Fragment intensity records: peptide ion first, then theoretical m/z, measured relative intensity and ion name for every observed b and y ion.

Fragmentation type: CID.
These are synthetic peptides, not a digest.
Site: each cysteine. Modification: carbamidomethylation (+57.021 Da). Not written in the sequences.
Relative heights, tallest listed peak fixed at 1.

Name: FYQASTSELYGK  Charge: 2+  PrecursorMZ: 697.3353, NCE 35
204.13: 0.05 <y2>
311.14: 0.19 <b2>
367.20: 0.25 <y3>
439.20: 0.30 <b3>
480.28: 0.14 <y4>
510.23: 0.31 <b4>
542.27: 0.34 <y10(2+)>
597.27: 0.10 <b5>
609.32: 0.13 <y5>
785.35: 0.02 <b7>
797.40: 0.35 <y7>
884.44: 0.79 <y8>
914.39: 0.03 <b8>
955.47: 1.00 <y9>
1027.47: 0.11 <b9>
1083.53: 0.60 <y10>
1190.54: 0.18 <b10>
1246.59: 0.01 <y11>
1247.56: 0.04 <b11>

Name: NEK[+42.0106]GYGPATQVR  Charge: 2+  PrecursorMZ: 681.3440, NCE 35
244.09: 0.02 <b2>
274.19: 0.05 <y2>
402.25: 0.13 <y3>
414.20: 0.37 <b3>
471.22: 0.12 <b4>
503.29: 0.14 <y4>
559.80: 0.60 <y10(2+)>
574.33: 0.02 <y5>
624.32: 0.05 <y11(2+)>
634.28: 0.38 <b5>
671.38: 0.39 <y6>
691.30: 0.07 <b6>
728.40: 1.00 <y7>
859.39: 0.06 <b8>
891.47: 0.27 <y8>
948.49: 0.88 <y9>
960.44: 0.06 <b9>
1088.50: 0.04 <b10>
1118.60: 0.14 <y10>
1187.57: 0.09 <b11>

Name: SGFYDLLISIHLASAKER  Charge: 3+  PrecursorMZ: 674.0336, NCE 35
292.13: 0.08 <b3>
295.67: 0.01 <y5(2+)>
331.19: 0.01 <y6(2+)>
387.73: 0.01 <y7(2+)>
432.26: 0.01 <y3>
455.19: 0.03 <b4>
456.26: 0.06 <y8(2+)>
503.29: 0.02 <y4>
512.80: 0.09 <y9(2+)>
556.31: 0.27 <y10(2+)>
570.22: 0.09 <b5>
590.33: 0.05 <y5>
612.86: 0.42 <y11(2+)>
623.83: 0.03 <b11(2+)>
661.36: 0.12 <y6>
683.30: 0.06 <b6>
715.89: 0.01 <b13(2+)>
725.94: 0.26 <y13(2+)>
774.45: 0.05 <y7>
783.45: 0.62 <y14(2+)>
794.92: 0.03 <b15(2+)>
796.39: 0.11 <b7>
858.97: 0.02 <b16(2+)>
864.99: 1.00 <y15(2+)>
909.47: 0.08 <b8>
911.51: 0.07 <y8>
923.49: 0.03 <b17(2+)>
938.52: 0.16 <y16(2+)>
967.03: 0.03 <y17(2+)>
1111.62: 0.01 <y10>

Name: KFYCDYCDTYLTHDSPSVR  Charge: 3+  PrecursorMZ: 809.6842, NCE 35
276.17: 0.06 <b2>
361.22: 0.01 <y3>
399.20: 0.24 <y7(2+)>
439.23: 0.09 <b3>
449.72: 0.15 <y8(2+)>
458.27: 0.19 <y4>
506.26: 0.10 <y9(2+)>
545.30: 0.86 <y5>
587.80: 0.09 <y10(2+)>
599.26: 0.04 <b4>
627.23: 0.10 <b9(2+)>
638.32: 0.56 <y11(2+)>
660.33: 0.59 <y6>
695.83: 0.09 <y12(2+)>
708.77: 0.03 <b10(2+)>
714.29: 0.20 <b5>
765.31: 0.04 <b11(2+)>
775.85: 0.08 <y13(2+)>
797.39: 0.54 <y7>
815.83: 0.01 <b12(2+)>
857.38: 0.42 <y14(2+)>
877.35: 0.11 <b6>
884.36: 0.10 <b13(2+)>
898.44: 0.72 <y8>
914.89: 0.27 <y15(2+)>
941.87: 0.53 <b14(2+)>
985.39: 0.16 <b15(2+)>
994.91: 0.41 <y16(2+)>
1011.52: 0.28 <y9>
1037.39: 0.06 <b7>
1076.44: 0.87 <y17(2+)>
1077.43: 0.42 <b17(2+)>
1126.97: 0.05 <b18(2+)>
1149.98: 1.00 <y18(2+)>
1152.41: 0.34 <b8>
1174.59: 0.10 <y10>
1253.46: 0.13 <b9>
1275.63: 0.07 <y11>
1390.66: 0.03 <y12>
1416.52: 0.15 <b10>
1529.61: 0.08 <b11>
1550.69: 0.02 <y13>
1630.66: 0.08 <b12>
1713.75: 0.01 <y14>

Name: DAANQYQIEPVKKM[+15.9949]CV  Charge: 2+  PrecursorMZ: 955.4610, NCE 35
372.15: 0.03 <b4>
425.15: 0.09 <y3>
500.21: 0.09 <b5>
553.25: 0.19 <y4>
663.27: 0.12 <b6>
681.34: 0.28 <y5>
769.89: 0.03 <y12(2+)>
791.33: 0.09 <b7>
816.91: 0.16 <b14(2+)>
826.91: 0.19 <y13(2+)>
862.43: 0.19 <y14(2+)>
877.46: 1.00 <y7>
897.95: 0.97 <y15(2+)>
904.42: 0.19 <b8>
1006.51: 0.25 <y8>
1033.46: 0.22 <b9>
1119.59: 0.19 <y9>
1229.58: 0.12 <b11>
1247.65: 0.09 <y10>
1410.71: 0.12 <y11>
1485.77: 0.19 <b13>